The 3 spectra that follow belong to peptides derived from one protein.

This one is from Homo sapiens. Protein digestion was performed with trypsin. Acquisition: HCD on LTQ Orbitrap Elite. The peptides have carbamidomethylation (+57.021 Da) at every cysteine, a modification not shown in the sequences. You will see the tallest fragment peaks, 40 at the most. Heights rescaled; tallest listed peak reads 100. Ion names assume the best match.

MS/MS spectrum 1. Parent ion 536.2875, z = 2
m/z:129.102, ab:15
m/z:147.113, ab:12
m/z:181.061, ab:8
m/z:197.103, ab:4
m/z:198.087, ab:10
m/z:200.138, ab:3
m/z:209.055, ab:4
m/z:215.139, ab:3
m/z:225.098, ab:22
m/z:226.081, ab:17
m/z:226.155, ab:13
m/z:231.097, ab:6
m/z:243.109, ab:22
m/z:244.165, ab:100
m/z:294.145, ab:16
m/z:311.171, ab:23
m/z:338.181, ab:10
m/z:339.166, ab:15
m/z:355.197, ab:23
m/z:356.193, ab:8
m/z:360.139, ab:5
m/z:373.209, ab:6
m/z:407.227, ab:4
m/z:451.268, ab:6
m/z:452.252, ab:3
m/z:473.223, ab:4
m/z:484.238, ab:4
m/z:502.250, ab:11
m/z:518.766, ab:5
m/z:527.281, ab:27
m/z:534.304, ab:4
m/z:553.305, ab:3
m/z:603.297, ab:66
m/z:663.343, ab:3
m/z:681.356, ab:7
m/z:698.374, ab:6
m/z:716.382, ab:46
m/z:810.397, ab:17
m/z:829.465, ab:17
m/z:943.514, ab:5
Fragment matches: y(1) +K at 147.113; y(2) +P at 244.165; y(3) +E at 373.209; y(4) +E at 502.250; y(5) +T at 603.297; y(6) +L at 716.382; y(7) +I at 829.465; y(8) +N at 943.514; b(2) +QN at 243.109; b(3) +I at 356.193; y(1)-18 at 129.102; y(2)-18 at 226.155; y(3)-18 at 355.197; y(4)-18 at 484.238; y(6)-18 at 698.374; b(2)-18 at 225.098; b(2)-17 at 226.081; b(3)-18 at 338.181; b(3)-17 at 339.166; b(4)-18 at 451.268; b(4)-17 at 452.252; b(6)-18 at 681.356; b(7)-18 at 810.397; p-18(2+) at 527.281; int LT at 215.139; int TE at 231.097; int TEE at 360.139; int LTEE at 473.223
Proposed sequence: QNILTEEPK (99%)

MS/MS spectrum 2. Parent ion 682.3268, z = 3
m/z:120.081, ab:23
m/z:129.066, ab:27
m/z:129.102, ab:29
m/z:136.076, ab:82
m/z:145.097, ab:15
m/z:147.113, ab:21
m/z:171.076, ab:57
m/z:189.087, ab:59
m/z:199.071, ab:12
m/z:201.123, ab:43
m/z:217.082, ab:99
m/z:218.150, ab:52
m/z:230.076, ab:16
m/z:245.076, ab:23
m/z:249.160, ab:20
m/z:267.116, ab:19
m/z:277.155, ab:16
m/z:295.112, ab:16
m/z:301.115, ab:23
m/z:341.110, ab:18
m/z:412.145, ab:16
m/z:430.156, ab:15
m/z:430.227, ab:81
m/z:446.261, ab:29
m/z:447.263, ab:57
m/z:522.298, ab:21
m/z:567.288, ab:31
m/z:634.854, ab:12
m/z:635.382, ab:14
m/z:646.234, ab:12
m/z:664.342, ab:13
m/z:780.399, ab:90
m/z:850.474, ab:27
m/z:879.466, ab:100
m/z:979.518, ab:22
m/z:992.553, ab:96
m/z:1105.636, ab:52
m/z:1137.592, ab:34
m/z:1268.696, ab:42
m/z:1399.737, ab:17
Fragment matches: y(1) +K at 147.113; y(2) +A at 218.150; y(4) +PD at 430.227; y(5) +H at 567.288; y(7) +VN at 780.399; y(8) +V at 879.466; y(9) +L at 992.553; y(10) +L at 1105.636; y(11) +Y at 1268.696; y(11)(2+) at 634.854; y(12) +M at 1399.737; b(2) +TD at 217.082; b(6) at 646.234; y(1)-18 at 129.102; y(2)-17 at 201.123; b(2)-18 at 199.071; a(2) at 189.087; int DN at 230.076; int DE at 245.076; int YL-28 at 249.160; int MY-28 at 267.116; int YL at 277.155; int MY at 295.112; int DNA at 301.115; int EDNA at 430.156; immonium Y at 136.076
Proposed sequence: TDEDNAMYLLVVNHPDAK (99%)

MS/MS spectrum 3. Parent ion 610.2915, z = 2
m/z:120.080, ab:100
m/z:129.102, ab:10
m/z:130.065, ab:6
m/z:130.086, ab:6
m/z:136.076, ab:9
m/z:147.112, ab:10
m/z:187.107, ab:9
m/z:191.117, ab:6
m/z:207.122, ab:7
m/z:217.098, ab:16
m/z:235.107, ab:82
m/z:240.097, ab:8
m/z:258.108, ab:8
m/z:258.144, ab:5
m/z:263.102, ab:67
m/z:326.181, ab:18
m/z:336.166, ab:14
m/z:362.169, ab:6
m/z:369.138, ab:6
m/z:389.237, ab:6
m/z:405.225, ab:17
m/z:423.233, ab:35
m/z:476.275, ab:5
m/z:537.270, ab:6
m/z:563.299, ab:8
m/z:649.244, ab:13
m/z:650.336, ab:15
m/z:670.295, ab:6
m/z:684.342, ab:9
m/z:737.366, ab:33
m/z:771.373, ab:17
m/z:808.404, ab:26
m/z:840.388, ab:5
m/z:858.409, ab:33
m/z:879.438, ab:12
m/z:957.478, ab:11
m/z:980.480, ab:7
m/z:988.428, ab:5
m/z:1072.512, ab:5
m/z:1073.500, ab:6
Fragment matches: y(3) +HGI at 326.181; y(4) +P at 423.233; y(5) +N at 537.270; y(6) +F at 684.342; y(7) +S at 771.373; y(8) +S at 858.409; y(9) +V at 957.478; y(10) +D at 1072.512; b(2) +FD at 263.102; b(3) +V at 362.169; y(4)-18 at 405.225; y(8)-18 at 840.388; a(2) at 235.107; int VS at 187.107; immonium F at 120.080
Proposed sequence: FDVSSFNPHGI (99%)

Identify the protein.
Serum paraoxonase/arylesterase 1 (PON1, P27169).

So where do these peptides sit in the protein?
FDVSSFNPHGI (107-117), TDEDNAMYLLVVNHPDAK (121-138), QNILTEEPK (308-316).

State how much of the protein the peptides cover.
38 out of 355 residues (11%).